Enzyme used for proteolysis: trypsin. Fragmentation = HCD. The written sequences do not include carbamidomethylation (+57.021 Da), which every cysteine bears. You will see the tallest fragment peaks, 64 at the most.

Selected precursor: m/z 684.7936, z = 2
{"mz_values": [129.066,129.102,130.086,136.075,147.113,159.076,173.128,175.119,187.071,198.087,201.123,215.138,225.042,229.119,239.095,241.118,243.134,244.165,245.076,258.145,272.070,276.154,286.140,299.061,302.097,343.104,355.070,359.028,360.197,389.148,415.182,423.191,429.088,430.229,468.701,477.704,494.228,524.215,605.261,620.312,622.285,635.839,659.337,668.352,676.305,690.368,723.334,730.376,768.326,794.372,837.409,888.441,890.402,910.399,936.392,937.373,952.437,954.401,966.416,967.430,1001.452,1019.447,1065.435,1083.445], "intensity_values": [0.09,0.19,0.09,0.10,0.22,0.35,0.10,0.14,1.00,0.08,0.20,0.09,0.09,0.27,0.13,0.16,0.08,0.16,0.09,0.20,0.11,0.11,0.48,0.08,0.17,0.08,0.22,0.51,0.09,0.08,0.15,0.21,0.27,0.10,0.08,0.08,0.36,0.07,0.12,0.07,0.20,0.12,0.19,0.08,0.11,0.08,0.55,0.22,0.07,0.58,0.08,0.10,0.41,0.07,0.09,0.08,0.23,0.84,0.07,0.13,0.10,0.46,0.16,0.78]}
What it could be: {"DAVECATQAM(ox)EK": 0.99}
Calculated mass: 1367.5697 Da | Mass error: +2.1 ppm | Share of listed intensity explained: 68% | Bonds covered: 10 of 11 | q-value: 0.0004 | From protein: Dynein light chain (Dynll2, A0A2B4SHE7) | Organism: Stylophora pistillata | Measured neutral mass: 1367.573 Da | Specificity: one end was not made by the enzyme | Order not fixed by the main ion series: D1-A2
Ions assigned:
147.113 y1
276.154 y2
423.191 y3
494.228 y4
622.285 y5
723.334 y6
794.372 y7
954.401 y8
477.704 y8++
1083.445 y9
187.071 b2
286.140 b3
415.182 b4
129.102 y1-H2O
130.086 y1-NH3
430.229 y4-CH4SO
605.261 y5-NH3
659.337 y6-CH4SO
730.376 y7-CH4SO
890.402 y8-CH4SO
936.392 y8-H2O
937.373 y8-NH3
468.701 y8-H2O++
1019.447 y9-CH4SO
1065.435 y9-H2O
159.076 a2
258.145 a3
201.123 internal-VE-CO
229.119 internal-VE
389.148 internal-VEC